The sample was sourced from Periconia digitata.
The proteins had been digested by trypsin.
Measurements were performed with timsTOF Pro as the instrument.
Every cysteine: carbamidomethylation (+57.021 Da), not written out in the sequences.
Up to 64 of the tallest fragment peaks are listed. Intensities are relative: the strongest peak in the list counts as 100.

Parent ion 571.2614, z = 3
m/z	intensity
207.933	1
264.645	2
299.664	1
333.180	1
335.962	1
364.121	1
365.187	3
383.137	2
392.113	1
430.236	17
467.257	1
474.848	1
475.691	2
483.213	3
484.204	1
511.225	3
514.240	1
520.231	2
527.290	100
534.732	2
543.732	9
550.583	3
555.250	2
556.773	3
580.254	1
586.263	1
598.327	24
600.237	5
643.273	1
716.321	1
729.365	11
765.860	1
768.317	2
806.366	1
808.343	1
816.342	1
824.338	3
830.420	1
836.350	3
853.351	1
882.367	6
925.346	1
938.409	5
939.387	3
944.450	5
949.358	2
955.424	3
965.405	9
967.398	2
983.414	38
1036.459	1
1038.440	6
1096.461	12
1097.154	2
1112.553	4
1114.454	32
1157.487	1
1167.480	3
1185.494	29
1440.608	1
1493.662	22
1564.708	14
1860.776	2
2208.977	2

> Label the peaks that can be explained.
y3+ +ASR = 333.180; y4+ +P = 430.236; y5+ +P = 527.290; y6+ +A = 598.327; y6++ = 299.664; y7+ +M = 729.365; y7++ = 365.187; y8+ +T = 830.420; y10+ +GG = 944.450; y12+ +PA = 1112.553; y12++ = 556.773; y15+ +DEH = 1493.662; y16+ +A = 1564.708; b5+ = 600.237; b7+ +PA = 768.317; b9+ +GG = 882.367; b10+ +T = 983.414; b11+ +M = 1114.454; b12+ +A = 1185.494; b10-H2O+ = 965.405; b10-H2O++ = 483.213; b12-H2O+ = 1167.480; a10+ = 955.424

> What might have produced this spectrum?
{"FADEHPAGGTMAPPASR": "99%"}

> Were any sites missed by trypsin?
Missed sites: 0.

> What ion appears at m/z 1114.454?
You are looking at b11+ at m/z 1114.454, which corresponds to the first 11 residues (FADEHPAGGTM), charge 1+.